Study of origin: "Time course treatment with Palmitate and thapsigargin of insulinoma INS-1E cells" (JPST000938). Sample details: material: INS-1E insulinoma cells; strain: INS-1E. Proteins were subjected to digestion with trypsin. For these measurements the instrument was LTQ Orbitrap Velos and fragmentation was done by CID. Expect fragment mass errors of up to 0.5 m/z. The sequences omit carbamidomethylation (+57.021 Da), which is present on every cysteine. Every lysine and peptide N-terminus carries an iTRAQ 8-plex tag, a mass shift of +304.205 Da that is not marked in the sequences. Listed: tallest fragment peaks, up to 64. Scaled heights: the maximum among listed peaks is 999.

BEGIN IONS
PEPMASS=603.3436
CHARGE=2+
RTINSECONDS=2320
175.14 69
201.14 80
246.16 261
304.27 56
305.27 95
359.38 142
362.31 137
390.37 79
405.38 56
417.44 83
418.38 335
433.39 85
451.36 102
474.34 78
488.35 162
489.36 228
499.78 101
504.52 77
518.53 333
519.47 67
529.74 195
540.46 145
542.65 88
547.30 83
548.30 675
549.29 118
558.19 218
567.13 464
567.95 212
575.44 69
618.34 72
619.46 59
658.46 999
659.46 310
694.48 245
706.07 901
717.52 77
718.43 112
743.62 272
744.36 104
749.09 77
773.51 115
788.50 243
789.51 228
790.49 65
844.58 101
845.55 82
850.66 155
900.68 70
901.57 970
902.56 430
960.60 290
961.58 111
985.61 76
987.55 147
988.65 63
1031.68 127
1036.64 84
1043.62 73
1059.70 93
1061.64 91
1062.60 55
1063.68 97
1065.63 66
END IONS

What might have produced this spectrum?
LAVAGEDAR
Estimated confidence: 98%

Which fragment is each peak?
mz,ion
175.14,y(1)
246.16,y(2)
359.38,y(7)++
390.37,a(1)
418.38,b(1)
489.36,b(2)
547.30,y(5)
618.34,y(6)
717.52,y(7)
788.50,y(8)
960.60,b(7)
961.58,b(7) iso1
1031.68,b(8)

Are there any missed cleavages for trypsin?
No missed sites.

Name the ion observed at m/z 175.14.
The peak at m/z 175.14 belongs to y(1), i.e. the last residue (R), charge 1+.

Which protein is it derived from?
Coronin-7 (Coro7, O35828, Rattus norvegicus), residues 557 to 565; number of other genes with the same peptide: 1.